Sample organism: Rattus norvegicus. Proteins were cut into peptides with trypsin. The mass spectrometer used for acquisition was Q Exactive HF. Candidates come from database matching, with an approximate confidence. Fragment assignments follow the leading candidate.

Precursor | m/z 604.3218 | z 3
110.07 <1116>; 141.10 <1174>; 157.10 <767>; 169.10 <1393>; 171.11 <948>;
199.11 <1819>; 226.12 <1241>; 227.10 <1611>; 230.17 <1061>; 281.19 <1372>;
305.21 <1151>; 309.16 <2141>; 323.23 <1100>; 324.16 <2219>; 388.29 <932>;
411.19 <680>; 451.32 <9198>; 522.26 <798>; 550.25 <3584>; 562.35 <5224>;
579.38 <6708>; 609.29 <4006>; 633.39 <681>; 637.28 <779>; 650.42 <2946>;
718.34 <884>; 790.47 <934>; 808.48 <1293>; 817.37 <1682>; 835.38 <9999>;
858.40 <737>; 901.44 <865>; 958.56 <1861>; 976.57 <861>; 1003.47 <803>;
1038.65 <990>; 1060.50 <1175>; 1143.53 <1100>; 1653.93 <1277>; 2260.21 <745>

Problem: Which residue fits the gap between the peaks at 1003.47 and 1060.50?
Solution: It works out to 57.03, which fits glycine (G) (residue mass 57.02).

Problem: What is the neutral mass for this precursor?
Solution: 1809.944 Da, the result of (m/z minus 1.00728) times 3.

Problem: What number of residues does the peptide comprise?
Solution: Peptide length = 15 residues.

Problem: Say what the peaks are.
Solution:
m/z 141.10: internal PA-CO
m/z 169.10: internal PA
m/z 171.11: a2
m/z 199.11: b2
m/z 226.12: internal PAG
m/z 227.10: internal PE
m/z 305.21: intact tag
m/z 324.16: internal PPE
m/z 411.19: internal SPPE
m/z 451.32: y1
m/z 550.25: internal PPEPE
m/z 562.35: y2-NH3
m/z 579.38: y2
m/z 609.29: b6
m/z 633.39: y3-NH3
m/z 650.42: y3
m/z 790.47: y5-H2O
m/z 808.48: y5
m/z 817.37: b8-H2O
m/z 835.38: b8
m/z 958.56: y7-H2O
m/z 976.57: y7
m/z 1003.47: b10
m/z 1060.50: b11
m/z 1143.53: b12-H2O

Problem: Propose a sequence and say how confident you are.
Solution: TPSPPEPEPAGTAQK[+304.2071] (prob. 0.98)

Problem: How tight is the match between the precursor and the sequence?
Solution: Theoretical m/z = 604.3217, thus error = +0.1 ppm.

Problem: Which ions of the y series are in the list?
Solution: y1, y2, y3, y5 and y7.